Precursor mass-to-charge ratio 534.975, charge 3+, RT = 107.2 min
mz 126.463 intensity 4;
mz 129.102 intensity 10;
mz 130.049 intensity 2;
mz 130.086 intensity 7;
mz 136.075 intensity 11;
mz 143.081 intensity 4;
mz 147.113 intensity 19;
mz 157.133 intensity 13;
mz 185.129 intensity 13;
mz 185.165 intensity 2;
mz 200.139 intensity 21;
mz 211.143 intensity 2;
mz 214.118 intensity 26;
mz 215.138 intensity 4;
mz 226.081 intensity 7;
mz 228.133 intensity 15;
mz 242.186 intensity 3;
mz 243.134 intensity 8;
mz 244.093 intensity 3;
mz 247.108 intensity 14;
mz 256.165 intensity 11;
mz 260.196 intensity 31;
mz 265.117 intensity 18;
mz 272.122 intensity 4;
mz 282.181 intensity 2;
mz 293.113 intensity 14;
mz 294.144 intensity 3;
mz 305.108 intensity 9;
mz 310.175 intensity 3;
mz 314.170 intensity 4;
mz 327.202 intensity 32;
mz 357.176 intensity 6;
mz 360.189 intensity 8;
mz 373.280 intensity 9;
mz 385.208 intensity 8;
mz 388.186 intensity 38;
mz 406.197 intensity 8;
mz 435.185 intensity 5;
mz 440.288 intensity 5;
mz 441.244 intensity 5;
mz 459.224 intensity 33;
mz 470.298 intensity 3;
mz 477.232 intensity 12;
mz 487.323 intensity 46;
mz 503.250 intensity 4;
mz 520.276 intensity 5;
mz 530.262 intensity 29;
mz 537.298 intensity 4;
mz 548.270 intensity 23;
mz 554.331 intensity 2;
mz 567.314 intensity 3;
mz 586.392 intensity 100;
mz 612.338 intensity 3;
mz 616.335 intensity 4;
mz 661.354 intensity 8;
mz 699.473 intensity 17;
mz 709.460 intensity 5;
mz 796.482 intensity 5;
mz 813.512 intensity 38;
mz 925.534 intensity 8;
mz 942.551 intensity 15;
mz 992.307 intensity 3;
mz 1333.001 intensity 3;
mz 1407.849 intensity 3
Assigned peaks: 147.11 (y1), 260.20 (y2), 373.28 (y3), 487.32 (y4), 586.39 (y5), 699.47 (y6), 813.51 (y7), 942.55 (y8), 293.11 (b2), 406.20 (b3), 477.23 (b4), 548.27 (b5), 661.35 (b6), 129.10 (y1-H2O), 130.09 (y1-NH3), 242.19 (y2-H2O), 470.30 (y4-NH3), 925.53 (y8-NH3), 388.19 (b3-H2O), 459.22 (b4-H2O), 530.26 (b5-H2O), 265.12 (a2), 520.28 (a5), 143.08 (int AA), 157.13 (int LA-CO), 185.13 (int LA), 200.14 (int NI-CO), 214.12 (int VN), 215.14 (int LE-CO), 226.08 (int EN-H2O), 228.13 (int NI), 243.13 (int LE), 244.09 (int EN), 256.17 (int LAA), 314.17 (int ALE), 327.20 (int NIV), 357.18 (int LEN), 385.21 (int AALE), 440.29 (int IVNI), 441.24 (int NIVN), 136.08 (immonium Y)
Best match: EYLAALENIVNILK
Probability: 99%
Modified residues: none
Calculated monoisotopic mass: 1601.9029 Da
Bond coverage: 12 of 13
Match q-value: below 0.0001
Source protein: Glycolipid transfer protein domain-containing protein (SMACR_01205, A0A8S8ZVZ2)
Protein positions: 183-196

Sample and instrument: The sample material stems from Sordaria macrospora. Sample details: strain: R19027 (wild type); genotype: wild type; genome: PRJNA391581; material: mycelium; time: 7 days; medium: BMM liquid medium; method: trypsin digestion, pH 8. Digestion was done with trypsin.